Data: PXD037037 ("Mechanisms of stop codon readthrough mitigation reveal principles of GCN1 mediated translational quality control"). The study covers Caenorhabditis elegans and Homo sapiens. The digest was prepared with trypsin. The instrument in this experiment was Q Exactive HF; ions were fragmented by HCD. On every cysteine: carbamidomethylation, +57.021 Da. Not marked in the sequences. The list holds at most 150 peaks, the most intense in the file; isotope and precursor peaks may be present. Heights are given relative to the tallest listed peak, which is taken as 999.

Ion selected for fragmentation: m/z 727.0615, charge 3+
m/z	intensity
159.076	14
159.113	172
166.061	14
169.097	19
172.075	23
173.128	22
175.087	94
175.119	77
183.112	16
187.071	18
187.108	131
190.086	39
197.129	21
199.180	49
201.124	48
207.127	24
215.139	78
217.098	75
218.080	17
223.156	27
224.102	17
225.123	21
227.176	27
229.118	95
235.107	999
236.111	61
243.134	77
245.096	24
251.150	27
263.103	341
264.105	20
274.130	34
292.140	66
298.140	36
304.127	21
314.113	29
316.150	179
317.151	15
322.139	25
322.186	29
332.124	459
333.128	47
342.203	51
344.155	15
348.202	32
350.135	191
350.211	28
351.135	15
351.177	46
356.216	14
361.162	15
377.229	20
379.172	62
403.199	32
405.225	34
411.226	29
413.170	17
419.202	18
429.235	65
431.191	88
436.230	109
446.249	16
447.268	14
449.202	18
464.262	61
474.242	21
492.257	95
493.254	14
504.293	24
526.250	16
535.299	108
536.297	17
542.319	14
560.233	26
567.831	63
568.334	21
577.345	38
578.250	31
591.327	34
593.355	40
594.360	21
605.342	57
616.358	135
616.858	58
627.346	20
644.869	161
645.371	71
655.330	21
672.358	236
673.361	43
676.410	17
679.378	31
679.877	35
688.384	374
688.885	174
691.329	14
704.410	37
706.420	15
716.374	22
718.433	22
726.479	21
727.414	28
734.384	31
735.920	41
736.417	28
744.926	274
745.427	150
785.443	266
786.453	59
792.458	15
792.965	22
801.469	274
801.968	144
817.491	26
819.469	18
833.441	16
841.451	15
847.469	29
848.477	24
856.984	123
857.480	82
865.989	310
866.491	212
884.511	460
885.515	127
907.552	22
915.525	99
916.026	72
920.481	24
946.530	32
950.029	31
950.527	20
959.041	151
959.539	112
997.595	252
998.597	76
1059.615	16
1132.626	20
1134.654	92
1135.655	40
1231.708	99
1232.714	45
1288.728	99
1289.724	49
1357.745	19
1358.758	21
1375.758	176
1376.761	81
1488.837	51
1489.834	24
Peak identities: internal SV-CO (159.113), internal SV-H2O (169.097), internal LS-CO (173.128), y(1) (175.119), internal LS-H2O (183.112), internal SV (187.108), internal LL-CO (199.180), internal LS (201.124), internal EL-CO (215.139), internal HI-CO (223.156), internal EL-H2O (225.123), internal LL (227.176), internal VE (229.118), a(2) (235.107), a(2) isotope (236.111), internal EL (243.134), internal HI (251.150), b(2) (263.103), b(2) isotope (264.105), internal GPH (292.140), internal SVE-H2O (298.140), internal SVE (316.150), internal SVE isotope (317.151), a(3) (322.139), y(2) (322.186), b(3)-H2O (332.124), b(3)-H2O isotope (333.128), internal VEL (342.203), internal PHI (348.202), b(3) (350.135), b(3) isotope (351.135), internal HVN (351.177), internal ELL (356.216), internal SGPH (379.172), internal GPHI (405.225), y(3)-NH3 (419.202), internal SVEL (429.235), b(4)-H2O (431.191), y(3) (436.230), internal PHIV (447.268), b(4) (449.202), internal LHVN (464.262), y(4) (535.299), y(4) isotope (536.297), b(5)-H2O (560.233), y(9)²⁺ (567.831), y(9)²⁺ isotope (568.334), b(5) (578.250), y(10)²⁺ (616.358), y(10)²⁺ isotope (616.858), y(11)²⁺ (644.869), y(11)²⁺ isotope (645.371), y(5)-NH3 (655.330), y(5) (672.358), y(5) isotope (673.361), y(12)-H2O²⁺ (679.378), y(12)-NH3²⁺ (679.877), y(12)²⁺ (688.384), y(12)²⁺ isotope (688.885), b(6) (691.329), y(13)-H2O²⁺ (735.920), y(13)-H2O²⁺ isotope (736.417), y(13)²⁺ (744.926), y(13)²⁺ isotope (745.427), y(6) (785.443), y(6) isotope (786.453), y(14)-H2O²⁺ (792.458), y(14)-H2O²⁺ isotope (792.965), y(14)²⁺ (801.469), y(14)²⁺ isotope (801.968), y(15)-H2O²⁺ (856.984), y(15)-H2O²⁺ isotope (857.480), y(15)²⁺ (865.989), y(15)²⁺ isotope (866.491), y(7) (884.511), y(7) isotope (885.515), y(16)²⁺ (915.525), y(16)²⁺ isotope (916.026), y(17)-H2O²⁺ (950.029), y(17)-H2O²⁺ isotope (950.527), y(17)²⁺ (959.041), y(17)²⁺ isotope (959.539), y(8) (997.595), y(8) isotope (998.597), y(9) (1134.654), y(9) isotope (1135.655), y(10) (1231.708), y(10) isotope (1232.714), y(11) (1288.728), y(11) isotope (1289.724), y(12)-H2O (1357.745), y(12)-H2O isotope (1358.758), y(12) (1375.758), y(12) isotope (1376.761), y(13) (1488.837), y(13) isotope (1489.834)
Peptide matches:
- DFSVELLSGPHIVLHVNFR	0.99
Molecular formula: C101H155N27O27; Precursor mass error: +1.9 ppm; Explained intensity: 87%; Bond coverage: 17 of 18; From protein: Probable galaptin lec-8 (lec-8, Q09610); Protein positions: 38-56; Organism: Caenorhabditis elegans; Measured neutral mass: 2178.163 Da; Order not fixed by the main ion series: D1-F2